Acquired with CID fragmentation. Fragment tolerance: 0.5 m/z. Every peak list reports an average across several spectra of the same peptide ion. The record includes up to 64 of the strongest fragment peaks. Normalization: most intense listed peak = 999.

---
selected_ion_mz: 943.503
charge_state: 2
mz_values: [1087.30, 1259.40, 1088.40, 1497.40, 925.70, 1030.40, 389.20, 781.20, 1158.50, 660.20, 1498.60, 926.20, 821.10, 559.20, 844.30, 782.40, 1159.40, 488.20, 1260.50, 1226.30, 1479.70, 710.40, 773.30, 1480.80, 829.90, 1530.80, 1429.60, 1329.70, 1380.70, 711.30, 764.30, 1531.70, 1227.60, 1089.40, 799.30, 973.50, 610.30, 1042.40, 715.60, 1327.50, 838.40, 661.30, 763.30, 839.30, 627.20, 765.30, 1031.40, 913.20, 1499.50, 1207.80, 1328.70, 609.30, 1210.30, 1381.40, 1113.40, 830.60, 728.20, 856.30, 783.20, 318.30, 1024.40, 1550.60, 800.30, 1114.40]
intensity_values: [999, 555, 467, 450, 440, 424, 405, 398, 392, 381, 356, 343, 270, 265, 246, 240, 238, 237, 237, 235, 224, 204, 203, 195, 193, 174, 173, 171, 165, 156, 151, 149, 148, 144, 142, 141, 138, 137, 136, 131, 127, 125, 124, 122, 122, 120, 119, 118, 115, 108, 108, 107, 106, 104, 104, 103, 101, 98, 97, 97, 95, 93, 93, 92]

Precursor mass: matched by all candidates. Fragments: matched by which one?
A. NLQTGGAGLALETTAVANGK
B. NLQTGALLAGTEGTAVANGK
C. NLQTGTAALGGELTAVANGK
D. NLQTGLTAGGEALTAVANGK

D; NLQTGLTAGGEALTAVANGK. The counts of b and y ions that match are 12 for A, 12 for B, 14 for C and 26 for D.

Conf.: secure, 99%
Explained peaks: y4+ at 389.20, y5+ at 488.20, y6+ at 559.20, y7+ at 660.20, y8+ at 773.30, y9+ at 844.30, y10+ at 973.50, y11+ at 1030.40, y12+ at 1087.30, y13+ at 1158.50, y14+ at 1259.40, y16+ at 1429.60, y17+ at 1530.80, y18++ at 829.90, b6+ at 627.20, b7+ at 728.20, b8+ at 799.30, b9+ at 856.30, b10+ at 913.20, b11+ at 1042.40, b12+ at 1113.40, b13+ at 1226.30, b14+ at 1327.50, b16+ at 1497.40, b6-H2O+ at 609.30, b6-NH3+ at 610.30, b7-H2O+ at 710.40, b8-H2O+ at 781.20, b9-H2O+ at 838.40, b11-H2O+ at 1024.40, b15-H2O+ at 1380.70, b16-H2O+ at 1479.70, b17-H2O+ at 1550.60, y7+ iso1 at 661.30, b8+ iso1 at 800.30, y11+ iso1 at 1031.40, y12+ iso1 at 1088.40, b12+ iso1 at 1114.40, y13+ iso1 at 1159.40, y14+ iso1 at 1260.50, b14+ iso1 at 1328.70, b16-H2O+ iso1 at 1480.80, b16+ iso1 at 1498.60, y17+ iso1 at 1531.70